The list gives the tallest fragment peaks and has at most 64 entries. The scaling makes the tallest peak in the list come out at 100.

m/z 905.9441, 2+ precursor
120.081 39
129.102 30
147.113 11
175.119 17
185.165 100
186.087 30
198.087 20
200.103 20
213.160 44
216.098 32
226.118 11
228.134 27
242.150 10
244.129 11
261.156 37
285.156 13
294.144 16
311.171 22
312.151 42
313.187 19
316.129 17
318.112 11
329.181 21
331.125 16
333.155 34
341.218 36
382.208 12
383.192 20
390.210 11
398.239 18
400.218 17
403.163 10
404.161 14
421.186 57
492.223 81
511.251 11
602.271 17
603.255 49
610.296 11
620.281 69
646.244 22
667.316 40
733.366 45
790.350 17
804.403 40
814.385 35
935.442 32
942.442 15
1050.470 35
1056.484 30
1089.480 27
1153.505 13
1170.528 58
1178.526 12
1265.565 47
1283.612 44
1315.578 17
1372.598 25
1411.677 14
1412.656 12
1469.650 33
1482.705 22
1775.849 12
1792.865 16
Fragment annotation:
175.119 y1
390.210 y3
610.296 y5
667.316 y6
814.385 y7
942.442 y8
1056.484 y9
1170.528 y10
1283.612 y11
1411.677 y12
1482.705 y13
216.098 b2
329.181 b3
400.218 b4
1153.505 y10-NH3
198.087 b2-H2O
311.171 b3-H2O
382.208 b4-H2O
383.192 b4-NH3
511.251 b5-NH3
313.187 int. LAQ
333.155 int. QFG
120.081 immonium F
ID: QSLAQLNNQFGGYNTR
Conf.: 0.99
Not ruled out: nothing close
Theoretical neutral mass: 1809.8758 Da
Error: -1.2 ppm
Explained intensity: 32%
Cleavages seen: 12 of 15
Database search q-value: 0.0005
Source protein: SFRICE_002200 (LOC118262611, A0A2H1V7H7)
Organism: Spodoptera frugiperda

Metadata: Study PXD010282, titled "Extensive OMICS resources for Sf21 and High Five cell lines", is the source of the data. The study's record names Spodoptera frugiperda and Trichoplusia ni. Conditions of this sample: strain: Sf21; material: cells; extract: tryptic peptides, high pH reversed-phase prefractionated; method: MaxQuant Andromeda peak list, HCD FTMS. Peptides were generated by digestion with trypsin. The peak lists were processed by MaxQuant, which moves fragments of known charge to their 1+ m/z.